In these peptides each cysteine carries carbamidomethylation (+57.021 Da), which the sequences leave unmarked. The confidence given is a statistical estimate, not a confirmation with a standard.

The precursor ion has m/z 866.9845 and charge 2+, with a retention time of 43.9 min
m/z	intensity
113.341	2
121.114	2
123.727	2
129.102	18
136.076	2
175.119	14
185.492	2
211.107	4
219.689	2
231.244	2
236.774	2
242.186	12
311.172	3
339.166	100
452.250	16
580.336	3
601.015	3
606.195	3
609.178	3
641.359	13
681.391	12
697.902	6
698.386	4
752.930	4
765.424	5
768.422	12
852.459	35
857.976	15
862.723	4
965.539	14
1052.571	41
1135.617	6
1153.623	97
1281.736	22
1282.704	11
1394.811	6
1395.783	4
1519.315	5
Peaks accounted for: 175.12 y1 +R; 765.42 y6; 852.46 y7 +S; 965.54 y8 +I; 1052.57 y9 +S; 1153.62 y10 +T; 641.36 y11++ +K; 1394.81 y12 +L; 697.90 y12++; 211.11 b2 +[Gln->pyro-Glu]-QV; 339.17 b3 +Q; 452.25 b4 +L; 681.39 b6 +KT; 768.42 b7 +S; 1135.62 y10-H2O; 752.93 y13-H2O++; 311.17 a3; 857.98 parent-H2O++; 242.19 LK internal; 136.08 Y immonium
Plausible peptides:
#1 [Gln->pyro-Glu]-QVQLKTSISSQYVIR, 0.99
Formula: C77H129N21O24; Monoisotopic mass: 1731.9519 Da; Error: +1.4 ppm; Intensity explained: 81%; Bond coverage: 9 of 14; Taxon: Homo sapiens

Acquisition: organism=Homo sapiens. The enzyme used for digestion was trypsin. The experiment used HCD for fragmentation.